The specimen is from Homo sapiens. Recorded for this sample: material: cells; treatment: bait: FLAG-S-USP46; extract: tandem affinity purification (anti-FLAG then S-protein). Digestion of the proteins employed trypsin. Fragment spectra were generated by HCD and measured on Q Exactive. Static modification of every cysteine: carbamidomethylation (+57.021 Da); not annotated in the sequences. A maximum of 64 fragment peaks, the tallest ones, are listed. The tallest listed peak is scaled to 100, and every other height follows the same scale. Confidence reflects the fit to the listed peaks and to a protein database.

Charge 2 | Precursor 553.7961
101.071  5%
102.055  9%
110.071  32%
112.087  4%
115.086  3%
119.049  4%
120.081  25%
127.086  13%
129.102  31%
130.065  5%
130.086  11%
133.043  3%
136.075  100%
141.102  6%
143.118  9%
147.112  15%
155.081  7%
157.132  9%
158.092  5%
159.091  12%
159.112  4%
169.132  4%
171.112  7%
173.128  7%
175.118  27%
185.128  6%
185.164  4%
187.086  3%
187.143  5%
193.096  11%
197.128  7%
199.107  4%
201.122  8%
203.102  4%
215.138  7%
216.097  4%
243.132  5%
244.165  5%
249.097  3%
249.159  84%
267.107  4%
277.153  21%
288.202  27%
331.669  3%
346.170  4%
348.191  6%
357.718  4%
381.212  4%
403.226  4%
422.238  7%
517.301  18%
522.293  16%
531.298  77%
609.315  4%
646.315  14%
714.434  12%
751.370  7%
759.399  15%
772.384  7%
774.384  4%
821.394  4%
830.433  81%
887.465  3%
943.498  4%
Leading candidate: YIALNEDLR
How sure: very high, 98%
Theoretical neutral mass: 1105.5768 Da | Precursor mass error: +0.8 ppm | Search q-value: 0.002 | Neutral mass: 1105.578 Da | Cleavage: one end was not made by the enzyme
Assignments:
101.071  5% [?]
102.055  9% [imm(E)]
110.071  32% [?]
112.087  4% [imm(R-NH3)]
115.086  3% [?]
119.049  4% [?]
120.081  25% [?]
127.086  13% [?]
129.102  31% [?]
130.065  5% [?]
130.086  11% [?]
133.043  3% [?]
136.075  100% [imm(Y)]
141.102  6% [?]
143.118  9% [?]
147.112  15% [?]
155.081  7% [?]
157.132  9% [internal IA-CO]
158.092  5% [y1-NH3]
159.091  12% [?]
159.112  4% [?]
169.132  4% [?]
171.112  7% [?]
173.128  7% [?]
175.118  27% [y1]
185.128  6% [internal IA]
185.164  4% [?]
187.086  3% [?]
187.143  5% [?]
193.096  11% [?]
197.128  7% [?]
199.107  4% [?]
201.122  8% [?]
203.102  4% [?]
215.138  7% [?]
216.097  4% [?]
243.132  5% [?]
244.165  5% [?]
249.097  3% [?]
249.159  84% [a2]
267.107  4% [?]
277.153  21% [b2]
288.202  27% [y2]
331.669  3% [?]
346.170  4% [?]
348.191  6% [b3]
357.718  4% [?]
381.212  4% [?]
403.226  4% [y3]
422.238  7% [?]
517.301  18% [?]
522.293  16% [?]
531.298  77% [?]
609.315  4% [?]
646.315  14% [y5]
714.434  12% [?]
751.370  7% [?]
759.399  15% [y6]
772.384  7% [?]
774.384  4% [?]
821.394  4% [?]
830.433  81% [y7]
887.465  3% [?]
943.498  4% [?]